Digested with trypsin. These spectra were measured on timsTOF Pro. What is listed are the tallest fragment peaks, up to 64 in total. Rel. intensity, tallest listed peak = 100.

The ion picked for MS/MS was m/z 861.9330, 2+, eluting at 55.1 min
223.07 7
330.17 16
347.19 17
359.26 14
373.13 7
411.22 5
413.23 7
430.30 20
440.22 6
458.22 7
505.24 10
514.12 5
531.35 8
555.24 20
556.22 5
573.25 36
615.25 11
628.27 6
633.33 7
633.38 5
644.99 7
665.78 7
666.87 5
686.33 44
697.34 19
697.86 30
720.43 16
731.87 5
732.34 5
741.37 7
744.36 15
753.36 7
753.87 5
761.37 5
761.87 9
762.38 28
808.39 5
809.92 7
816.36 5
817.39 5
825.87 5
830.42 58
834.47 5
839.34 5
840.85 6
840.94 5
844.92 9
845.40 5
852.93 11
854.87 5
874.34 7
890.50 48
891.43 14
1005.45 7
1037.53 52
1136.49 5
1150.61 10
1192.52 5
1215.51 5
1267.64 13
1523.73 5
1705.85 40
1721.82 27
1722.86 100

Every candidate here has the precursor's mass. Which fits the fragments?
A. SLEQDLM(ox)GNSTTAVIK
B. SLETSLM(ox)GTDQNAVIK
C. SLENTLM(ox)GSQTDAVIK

A (SLEQDLM(ox)GNSTTAVIK).

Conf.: 0.99
Assignments:
b3 330.17
y3 359.26
int EQD 373.13
y4 430.30
b4-H2O 440.22
b4 458.22
y5 531.35
b5-H2O 555.24
b5-NH3 556.22
b5 573.25
y12^2 633.33
b6 686.33
y13^2 697.34
y14-NH3^2 753.36
y14^2 761.87
prec-H2O^2 852.93
y9 890.50
y10 1037.53
y11 1150.61
b11 1192.52
prec 1722.86